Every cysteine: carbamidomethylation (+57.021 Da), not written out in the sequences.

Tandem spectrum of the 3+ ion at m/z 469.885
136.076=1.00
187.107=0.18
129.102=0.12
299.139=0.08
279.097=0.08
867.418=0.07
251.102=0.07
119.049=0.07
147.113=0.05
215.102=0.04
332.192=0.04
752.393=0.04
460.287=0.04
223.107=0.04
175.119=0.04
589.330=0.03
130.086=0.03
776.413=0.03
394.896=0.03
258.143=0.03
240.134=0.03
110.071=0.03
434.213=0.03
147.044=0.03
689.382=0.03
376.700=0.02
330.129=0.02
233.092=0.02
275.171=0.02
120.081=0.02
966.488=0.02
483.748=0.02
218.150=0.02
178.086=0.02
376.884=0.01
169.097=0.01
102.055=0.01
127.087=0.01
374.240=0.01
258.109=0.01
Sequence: YYDVDYEKNAK
Confidence: 0.98
Next best: none close
Modified residues: none; Matched intensity: 83%; Species: Homo sapiens; Neutral mass: 1406.633 Da; Order not shown by the fragments: Y1-D3
Peaks accounted for: 102.055 immonium E | 129.102 y1-H2O | 130.086 y1-NH3 | 136.076 immonium Y | 147.113 y1 | 187.107 DV-CO internal | 215.102 DV internal | 218.150 y2 | 240.134 EK-H2O internal | 251.102 YD-CO internal | 258.143 EK internal | 279.097 YD internal | 299.139 a2 | 330.129 DVD internal | 332.192 y3 | 376.700 y6²⁺ | 434.213 y7²⁺ | 460.287 y4 | 483.748 y8²⁺ | 589.330 y5 | 752.393 y6 | 867.418 y7 | 966.488 y8

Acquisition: Biological source: Homo sapiens. Sample conditions: material: lung tissue; clinical group: lung squamous cell carcinoma tumor; method: label-free LC-MS/MS, Q Exactive, basic reversed-phase fractionation; fraction: bRPLC fraction 02. Dissociation method: HCD.